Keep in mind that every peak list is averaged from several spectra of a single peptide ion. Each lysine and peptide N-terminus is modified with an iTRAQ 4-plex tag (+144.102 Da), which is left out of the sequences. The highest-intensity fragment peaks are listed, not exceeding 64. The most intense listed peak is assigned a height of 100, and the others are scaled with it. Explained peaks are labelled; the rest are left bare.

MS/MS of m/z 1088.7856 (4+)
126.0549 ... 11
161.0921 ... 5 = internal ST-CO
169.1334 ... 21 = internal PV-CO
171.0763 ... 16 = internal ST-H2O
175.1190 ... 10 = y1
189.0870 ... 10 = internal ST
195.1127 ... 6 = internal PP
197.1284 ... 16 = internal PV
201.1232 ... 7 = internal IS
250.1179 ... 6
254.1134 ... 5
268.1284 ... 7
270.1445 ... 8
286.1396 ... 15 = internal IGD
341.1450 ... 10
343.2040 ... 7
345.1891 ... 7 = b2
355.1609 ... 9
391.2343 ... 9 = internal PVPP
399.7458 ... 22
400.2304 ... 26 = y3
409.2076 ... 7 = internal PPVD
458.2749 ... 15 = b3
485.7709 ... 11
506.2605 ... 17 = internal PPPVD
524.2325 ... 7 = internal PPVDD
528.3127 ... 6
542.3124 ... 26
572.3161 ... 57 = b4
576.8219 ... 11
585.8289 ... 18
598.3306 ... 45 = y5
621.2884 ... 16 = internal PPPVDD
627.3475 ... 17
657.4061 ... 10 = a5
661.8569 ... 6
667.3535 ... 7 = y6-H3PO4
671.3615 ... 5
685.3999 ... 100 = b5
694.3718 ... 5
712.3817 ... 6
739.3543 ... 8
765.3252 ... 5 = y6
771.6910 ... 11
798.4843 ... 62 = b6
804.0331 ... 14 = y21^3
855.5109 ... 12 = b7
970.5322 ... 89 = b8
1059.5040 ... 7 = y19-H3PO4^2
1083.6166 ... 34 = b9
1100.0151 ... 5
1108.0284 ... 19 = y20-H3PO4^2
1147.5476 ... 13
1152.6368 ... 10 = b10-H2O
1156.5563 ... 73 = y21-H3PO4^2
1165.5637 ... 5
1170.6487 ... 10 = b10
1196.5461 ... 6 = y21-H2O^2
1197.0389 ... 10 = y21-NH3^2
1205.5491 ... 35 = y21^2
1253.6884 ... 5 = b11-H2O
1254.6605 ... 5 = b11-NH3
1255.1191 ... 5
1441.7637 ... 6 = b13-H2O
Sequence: EALNIIGDISTSTVSTPVPPPVDDTWLQNTSGHS[+79.9663]PTPQR
Conf.: highly likely
PTMs: phosphorylation on S34; Theoretical neutral mass: 4351.1131 Da; Protein match: Dynamin-2 (Dnm2, P39054); Location: 731-769; Order not shown by the fragments: E1-A2, T11-V18, P19-H33, P35-T36, P37-Q38

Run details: The sample originates from Mus musculus. Fragmented using HCD.